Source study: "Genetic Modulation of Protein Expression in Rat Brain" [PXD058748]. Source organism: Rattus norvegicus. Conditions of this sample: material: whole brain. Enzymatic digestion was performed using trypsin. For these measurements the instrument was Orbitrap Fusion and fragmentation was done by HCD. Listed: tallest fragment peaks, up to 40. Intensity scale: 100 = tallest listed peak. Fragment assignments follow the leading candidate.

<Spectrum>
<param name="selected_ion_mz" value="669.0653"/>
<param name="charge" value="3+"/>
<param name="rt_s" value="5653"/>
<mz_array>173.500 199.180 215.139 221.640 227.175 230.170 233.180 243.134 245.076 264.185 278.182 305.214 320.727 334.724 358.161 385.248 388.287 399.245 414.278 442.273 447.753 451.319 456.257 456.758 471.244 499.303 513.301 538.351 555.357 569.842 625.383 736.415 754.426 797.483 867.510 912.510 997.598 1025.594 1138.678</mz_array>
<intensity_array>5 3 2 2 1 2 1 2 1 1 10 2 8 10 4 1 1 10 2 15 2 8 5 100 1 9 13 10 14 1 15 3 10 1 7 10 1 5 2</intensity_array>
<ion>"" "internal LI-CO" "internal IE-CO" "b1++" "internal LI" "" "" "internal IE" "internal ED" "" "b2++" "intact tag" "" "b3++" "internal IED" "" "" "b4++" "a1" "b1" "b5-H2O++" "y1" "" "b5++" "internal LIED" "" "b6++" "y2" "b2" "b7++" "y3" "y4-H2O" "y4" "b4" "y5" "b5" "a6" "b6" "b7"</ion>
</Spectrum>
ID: [TMTpro]-HLIEDLIIESSK[TMTpro]
Match confidence: near certain, 99%
Error: -0.6 ppm; Intensity explained: 89%; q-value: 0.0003